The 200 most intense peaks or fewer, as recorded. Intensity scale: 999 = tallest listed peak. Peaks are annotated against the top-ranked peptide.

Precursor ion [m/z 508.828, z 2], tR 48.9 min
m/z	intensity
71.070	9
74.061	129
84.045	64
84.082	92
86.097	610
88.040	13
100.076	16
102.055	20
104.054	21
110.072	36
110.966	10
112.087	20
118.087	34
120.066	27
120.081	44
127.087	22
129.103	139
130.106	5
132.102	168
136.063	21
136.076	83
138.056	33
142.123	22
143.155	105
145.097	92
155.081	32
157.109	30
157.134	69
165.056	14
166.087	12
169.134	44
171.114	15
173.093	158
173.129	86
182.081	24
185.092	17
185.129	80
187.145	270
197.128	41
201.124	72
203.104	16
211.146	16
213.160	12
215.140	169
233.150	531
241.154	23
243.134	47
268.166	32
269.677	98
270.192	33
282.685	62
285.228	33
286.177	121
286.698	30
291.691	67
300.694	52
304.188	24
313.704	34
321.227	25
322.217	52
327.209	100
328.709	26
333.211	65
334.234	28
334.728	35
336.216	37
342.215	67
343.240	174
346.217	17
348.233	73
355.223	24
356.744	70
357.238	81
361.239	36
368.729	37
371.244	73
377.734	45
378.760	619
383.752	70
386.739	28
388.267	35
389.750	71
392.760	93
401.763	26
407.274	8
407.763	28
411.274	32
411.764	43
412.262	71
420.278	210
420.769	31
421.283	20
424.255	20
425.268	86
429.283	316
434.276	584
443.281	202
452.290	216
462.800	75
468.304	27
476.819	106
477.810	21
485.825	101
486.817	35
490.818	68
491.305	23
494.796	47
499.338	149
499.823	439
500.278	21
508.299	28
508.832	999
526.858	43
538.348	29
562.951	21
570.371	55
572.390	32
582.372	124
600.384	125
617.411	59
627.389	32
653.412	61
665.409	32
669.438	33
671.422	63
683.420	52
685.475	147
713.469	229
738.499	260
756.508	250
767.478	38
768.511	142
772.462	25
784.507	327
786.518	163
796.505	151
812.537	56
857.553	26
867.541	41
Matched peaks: y(1) +I = 132.102 | y(2) +T = 233.150 | y(3) +A = 304.188 | b(2) +RL = 270.192 | b(3) +T = 371.244 | b(4) +K = 499.338 | b(5) +T = 600.384 | b(5)^2 = 300.694 | b(6) +L = 713.469 | b(6)^2 = 357.238 | b(7) +A = 784.507 | b(7)^2 = 392.760 | b(8)^2 +T = 443.281 | y(2)-18 = 215.140 | y(3)-18 = 286.177 | b(5)-18 = 582.372 | b(5)-18^2 = 291.691 | b(6)-18^2 = 348.233 | b(7)-17 = 767.478 | b(7)-18^2 = 383.752 | b(8)-18 = 867.541 | b(8)-18^2 = 434.276 | a(5) = 572.390 | a(6) = 685.475 | a(7) = 756.508 | prec-18^2 = 499.823 | prec^2 = 508.832 | int(AT-28) = 145.097 | int(AT-18) = 155.081 | int(LA-28) = 157.134 | int(AT) = 173.093 | int(LA) = 185.129 | immonium T = 74.061 | immonium K-17 = 84.082 | immonium L/I = 86.097 | immonium R-17 = 112.087
Candidate sequences:
  RLTKTLATI - 99%
Modified residues: none
Elemental formula: C45H85N13O13
Theoretical neutral mass: 1015.6390 Da
Share of listed intensity explained: 51%
Cleavages seen: 7 of 8
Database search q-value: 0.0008
From protein: 26S proteasome non-ATPase regulatory subunit 12 (PSMD12, O00232)
Precursor neutral mass: 1015.641 Da
Order not shown by the fragments: R1-L2

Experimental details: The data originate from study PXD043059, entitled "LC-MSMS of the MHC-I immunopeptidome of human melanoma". The sample was prepared from Homo sapiens. The sample: extract: MHC class I immunoprecipitated peptides. Peptides analyzed as is, no protease digest. Mass spectrometer: orbitrap.